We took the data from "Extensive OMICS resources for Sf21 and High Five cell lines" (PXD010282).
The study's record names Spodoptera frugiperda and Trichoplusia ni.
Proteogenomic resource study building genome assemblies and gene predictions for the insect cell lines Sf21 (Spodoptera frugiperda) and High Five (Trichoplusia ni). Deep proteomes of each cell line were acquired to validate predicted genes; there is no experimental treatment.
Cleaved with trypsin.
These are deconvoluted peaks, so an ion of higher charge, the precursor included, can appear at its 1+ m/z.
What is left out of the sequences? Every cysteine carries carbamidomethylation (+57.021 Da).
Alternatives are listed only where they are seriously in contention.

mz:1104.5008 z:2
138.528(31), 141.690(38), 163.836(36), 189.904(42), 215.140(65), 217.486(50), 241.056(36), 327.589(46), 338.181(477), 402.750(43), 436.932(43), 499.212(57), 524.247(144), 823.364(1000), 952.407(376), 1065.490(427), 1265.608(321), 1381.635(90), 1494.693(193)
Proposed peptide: EIDSPTANDSILEPSDADYR, probable
PTMs: none
Formula: C92H142N24O39
Precursor error: +0.2 ppm
Share of listed intensity explained: 85%
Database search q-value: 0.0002
Neutral mass: 2206.987 Da
Order taken from the database: E1-A7, N8-D9, S10-I11, P14-D16, A17-D18, Y19-R20
Annotation: 215.14 a2, 338.18 y2, 524.25 y4, 823.36 y7, 952.41 y8, 1065.49 y9, 1265.61 y11, 1494.69 y13